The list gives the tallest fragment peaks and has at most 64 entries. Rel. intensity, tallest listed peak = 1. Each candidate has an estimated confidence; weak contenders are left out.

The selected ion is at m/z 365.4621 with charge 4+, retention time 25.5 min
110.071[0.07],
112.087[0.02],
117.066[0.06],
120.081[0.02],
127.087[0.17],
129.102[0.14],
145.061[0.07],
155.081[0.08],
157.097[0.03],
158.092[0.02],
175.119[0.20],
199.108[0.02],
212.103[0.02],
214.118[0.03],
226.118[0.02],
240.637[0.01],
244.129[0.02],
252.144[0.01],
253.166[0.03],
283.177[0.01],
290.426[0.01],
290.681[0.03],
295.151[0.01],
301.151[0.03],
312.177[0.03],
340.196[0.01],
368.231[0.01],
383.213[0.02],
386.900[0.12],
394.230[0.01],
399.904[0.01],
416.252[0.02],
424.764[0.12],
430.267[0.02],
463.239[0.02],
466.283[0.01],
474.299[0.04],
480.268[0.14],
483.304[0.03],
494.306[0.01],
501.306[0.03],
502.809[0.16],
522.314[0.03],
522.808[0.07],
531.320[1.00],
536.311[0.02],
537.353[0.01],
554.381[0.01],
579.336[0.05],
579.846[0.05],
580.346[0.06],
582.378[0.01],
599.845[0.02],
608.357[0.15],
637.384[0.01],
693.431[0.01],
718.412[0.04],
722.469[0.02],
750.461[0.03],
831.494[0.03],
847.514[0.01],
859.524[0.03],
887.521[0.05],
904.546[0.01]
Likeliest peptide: SGVGPGGVIRVPAHR (near certain, 99%)
Mass error: -1.5 ppm; Intensity explained: 85%; Backbone bonds with an ion: 12 of 14; Neutral mass: 1457.819 Da
Fragment ions: 110.071: imm. H, 112.087: imm. R-NH3, 117.066: a2, 127.087: internal-GP-CO, 129.102: internal-GV-CO, 145.061: b2, 155.081: internal-GP, 157.097: internal-GV, 158.092: y1-NH3, 175.119: y1, 212.103: internal-GPG, 214.118: internal-GVG, 226.118: b3-H2O, 240.637: y4++, 244.129: b3, 295.151: y2-NH3, 301.151: b4, 312.177: y2, 383.213: y3, 386.900: y11+++, 416.252: y7-NH3++, 424.764: y7++, 463.239: y4-NH3, 474.299: y8++, 480.268: y4, 502.809: y9++, 522.808: y10-NH3++, 531.320: y10++, 579.336: y5, 579.846: y11++, 580.346: y11++ isotope, 599.845: y12-NH3++, 608.357: y12++, 718.412: y6-NH3, 831.494: y7-NH3

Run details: Fragmentation mode: HCD. The sample consists of synthetic peptides.